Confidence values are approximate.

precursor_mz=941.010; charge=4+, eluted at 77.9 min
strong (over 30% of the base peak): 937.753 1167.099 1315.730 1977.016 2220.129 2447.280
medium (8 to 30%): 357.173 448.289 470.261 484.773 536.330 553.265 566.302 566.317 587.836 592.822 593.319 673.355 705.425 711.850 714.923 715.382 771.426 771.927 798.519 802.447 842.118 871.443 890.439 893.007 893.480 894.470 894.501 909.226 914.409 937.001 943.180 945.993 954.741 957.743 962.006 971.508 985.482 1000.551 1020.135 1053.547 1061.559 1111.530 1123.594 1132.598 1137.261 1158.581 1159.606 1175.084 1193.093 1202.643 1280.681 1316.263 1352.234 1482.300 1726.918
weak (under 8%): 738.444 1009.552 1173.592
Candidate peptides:
- KLPTLNATEYALLLNESYANGGRPLPYPNVSSLGK (highly likely)
Modified residues: none; Calculated monoisotopic mass: 3759.9836 Da; Intensity explained: 48%; Cleavages seen: 12 of 34; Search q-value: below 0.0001; Protein match: SusC-like TonB-dependent receptor (Fjoh_2431, A5FH56); Protein positions: 245-279; Measured neutral mass: 3760.011 Da; Residues the ladder does not order: K1-A7, T8-E9, L14-E16, S17-Y18, G21-P24, P26-K35
Interpreted peaks:
mz,ion
470.261,int LLNE
484.773,b9^2
566.302,b10^2
587.836,y11^2
592.822,b11-H2O^2
593.319,b11-NH3^2
714.923,b13^2
738.444,b7
771.426,y15^2
771.927,y15^2+i
893.007,b16^2
937.001,y18-NH3^2
1053.547,b19^2
1061.559,y10
1158.581,b22-H2O^2
1167.099,y22^2
1202.643,b11
1315.730,b12
1726.918,y17
1977.016,y19
2220.129,b20

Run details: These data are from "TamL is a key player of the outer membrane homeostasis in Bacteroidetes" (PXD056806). Sample origin: Flavobacterium johnsoniae. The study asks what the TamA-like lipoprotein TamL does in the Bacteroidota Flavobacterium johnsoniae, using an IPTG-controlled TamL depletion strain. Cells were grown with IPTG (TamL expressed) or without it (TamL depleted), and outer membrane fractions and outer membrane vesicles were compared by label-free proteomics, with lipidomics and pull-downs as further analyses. Sample conditions: medium: CYE medium. Proteolysis: trypsin. The data come from timsTOF Pro.